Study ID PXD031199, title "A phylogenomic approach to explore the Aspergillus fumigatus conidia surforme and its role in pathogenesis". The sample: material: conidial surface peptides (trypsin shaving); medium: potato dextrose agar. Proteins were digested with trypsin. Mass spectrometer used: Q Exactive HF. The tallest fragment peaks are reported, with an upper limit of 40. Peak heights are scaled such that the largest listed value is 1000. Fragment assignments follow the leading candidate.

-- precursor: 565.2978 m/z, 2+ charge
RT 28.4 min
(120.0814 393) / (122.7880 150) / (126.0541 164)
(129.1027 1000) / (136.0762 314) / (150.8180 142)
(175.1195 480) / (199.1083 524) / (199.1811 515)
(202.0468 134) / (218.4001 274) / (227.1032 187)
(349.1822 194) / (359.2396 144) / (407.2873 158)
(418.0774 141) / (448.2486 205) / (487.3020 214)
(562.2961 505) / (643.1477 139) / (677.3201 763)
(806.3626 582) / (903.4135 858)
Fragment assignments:
| m/z | ion |
|---|---|
| 175.1195 | y1 |
| 349.1822 | y3 |
| 448.2486 | y4 |
| 562.2961 | y5 |
| 677.3201 | y6 |
| 806.3626 | y7 |
| 903.4135 | y8 |
| 199.1811 | a2 |
| 199.1083 | PE-CO internal |
| 227.1032 | PE internal |
ID: ILPEDNVSSR
Conf.: 0.99
Chemical formula: C47H80N14O18; Calculated monoisotopic mass: 1128.5775 Da; Cleavages seen: 7 of 9; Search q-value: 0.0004; Protein: alpha-1,2-Mannosidase (ALT_7825, A0AAN4TE60); Position in protein: 23-32; Precursor neutral mass: 1128.581 Da; Peptide ends: one end was not made by the enzyme